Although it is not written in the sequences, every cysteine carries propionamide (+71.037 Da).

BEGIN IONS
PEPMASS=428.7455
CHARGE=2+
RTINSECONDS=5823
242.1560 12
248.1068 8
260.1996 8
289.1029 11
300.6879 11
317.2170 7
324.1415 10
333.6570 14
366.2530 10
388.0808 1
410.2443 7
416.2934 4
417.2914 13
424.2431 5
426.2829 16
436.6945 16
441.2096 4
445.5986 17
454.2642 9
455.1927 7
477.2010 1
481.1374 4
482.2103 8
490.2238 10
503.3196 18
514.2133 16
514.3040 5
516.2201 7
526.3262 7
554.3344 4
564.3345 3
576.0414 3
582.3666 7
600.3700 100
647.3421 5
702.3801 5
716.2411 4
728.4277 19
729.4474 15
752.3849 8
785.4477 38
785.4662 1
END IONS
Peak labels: 260.20 y2 | 317.22 y3 | 503.32 y5 | 600.37 y6 | 300.69 y6++ | 728.43 y8 | 785.45 y9 | 441.21 b6 | 582.37 y6-H2O | 454.26 PSVGI internal
First choice: AGGAPSVGIK
Estimated confidence: confident, 99%
Competing matches: nothing close
Error: -5.8 ppm; Cleavage: one end was not made by the enzyme; Order taken from the database: G3-A4, I9-K10

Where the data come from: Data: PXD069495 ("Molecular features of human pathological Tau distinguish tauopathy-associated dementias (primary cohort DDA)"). The specimen is from Homo sapiens. The sample: material: cerebral cortex; clinical group: chronic traumatic encephalopathy; extract: sarkosyl-insoluble fraction. The proteins had been digested by trypsin. MS/MS acquired on timsTOF Pro.